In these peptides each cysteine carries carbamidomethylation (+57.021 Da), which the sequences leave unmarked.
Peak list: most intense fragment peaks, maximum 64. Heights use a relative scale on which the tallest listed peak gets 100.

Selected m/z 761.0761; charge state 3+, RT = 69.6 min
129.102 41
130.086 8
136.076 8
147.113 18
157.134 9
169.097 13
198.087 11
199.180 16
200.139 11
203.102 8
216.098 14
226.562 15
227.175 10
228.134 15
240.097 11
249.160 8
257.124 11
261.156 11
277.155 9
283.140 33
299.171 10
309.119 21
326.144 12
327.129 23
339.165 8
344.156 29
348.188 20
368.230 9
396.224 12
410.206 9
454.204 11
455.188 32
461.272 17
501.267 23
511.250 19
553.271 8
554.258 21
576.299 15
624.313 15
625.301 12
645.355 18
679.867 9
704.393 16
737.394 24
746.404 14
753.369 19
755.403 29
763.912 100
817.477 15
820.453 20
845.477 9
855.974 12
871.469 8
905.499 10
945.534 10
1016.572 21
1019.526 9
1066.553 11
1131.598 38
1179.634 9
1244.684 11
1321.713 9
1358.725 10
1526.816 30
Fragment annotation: {"147.113": "y1+", "261.156": "y2+", "348.188": "y3+", "461.272": "y4+", "576.299": "y5+", "704.393": "y6+", "817.477": "y7+", "945.534": "y8+", "1016.572": "y9+", "1131.598": "y10+", "1244.684": "y11+", "1358.725": "y12+", "679.867": "y12++", "1526.816": "y14+", "763.912": "y14++", "820.453": "y15++", "855.974": "y16++", "905.499": "y17++", "216.098": "b2+", "344.156": "b3+", "755.403": "b7+", "129.102": "y1-H2O+", "130.086": "y1-NH3+", "198.087": "b2-H2O+", "326.144": "b3-H2O+", "327.129": "b3-NH3+", "454.204": "b4-H2O+", "455.188": "b4-NH3+", "553.271": "b5-H2O+", "554.258": "b5-NH3+", "624.313": "b6-H2O+", "737.394": "b7-H2O+", "1019.526": "b10-H2O+", "169.097": "int PA", "200.139": "int QV-CO", "228.134": "int QV", "257.124": "int QQ", "283.140": "int PAN", "299.171": "int QVA", "396.224": "int LPAN", "511.250": "int PANID"}
Putative IDs:
1) QSQQVALPANIDAQLKDISNK - confident, 99%
Modifications: none
Mass error: -0.4 ppm
Intensity explained: 74%
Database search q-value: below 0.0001
Protein's organism: Fervidobacterium pennivorans
Measured neutral mass: 2280.206 Da
Residues whose order the peaks leave open: Q1-S2, P8-A9

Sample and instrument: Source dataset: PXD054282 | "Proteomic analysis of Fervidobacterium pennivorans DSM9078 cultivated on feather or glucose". Sample: Fervidobacterium pennivorans DSM 9078. Conditions of this sample: strain: DSM 9078; genome: CP003260. Protease: trypsin. Measured on Orbitrap Exploris 480.